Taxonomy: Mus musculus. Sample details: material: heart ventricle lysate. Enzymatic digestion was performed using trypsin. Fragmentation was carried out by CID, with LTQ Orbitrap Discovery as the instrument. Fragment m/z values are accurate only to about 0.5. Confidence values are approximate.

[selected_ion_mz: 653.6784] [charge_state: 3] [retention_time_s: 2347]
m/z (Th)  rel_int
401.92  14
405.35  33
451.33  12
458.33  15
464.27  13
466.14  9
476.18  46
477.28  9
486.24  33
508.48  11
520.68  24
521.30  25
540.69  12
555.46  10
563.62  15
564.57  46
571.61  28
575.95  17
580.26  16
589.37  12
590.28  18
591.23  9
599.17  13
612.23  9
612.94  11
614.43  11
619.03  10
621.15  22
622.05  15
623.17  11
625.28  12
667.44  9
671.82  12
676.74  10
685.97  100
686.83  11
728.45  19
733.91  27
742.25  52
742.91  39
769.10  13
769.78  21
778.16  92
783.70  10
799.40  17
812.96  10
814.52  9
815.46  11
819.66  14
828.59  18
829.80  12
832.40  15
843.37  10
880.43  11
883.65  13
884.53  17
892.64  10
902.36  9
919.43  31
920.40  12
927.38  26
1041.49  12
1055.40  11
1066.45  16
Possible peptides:
1) [Carbamidomethyl]-KATLQAEQLSNELATER (45%)
2) KATLQAE[Carbamidomethyl]QLSNELATER (25%)
3) something unlisted (30%)
These differ only in where the modification sits.
Measured neutral mass: 1958.013 Da
Interpreted peaks, taking the likeliest candidate: 405.35 is y3 | 476.18 is y4 | 589.37 is y5 | 832.40 is y7 | 919.43 is y8 | 799.40 is b7 | 927.38 is b8 | 464.27 is b8^2 | 520.68 is b9^2 | 564.57 is b10^2 | 685.97 is b12^2 | 742.25 is b13^2 | 778.16 is b14^2 | 828.59 is b15^2 | 477.28 is y4 M+1 | 920.40 is y8 M+1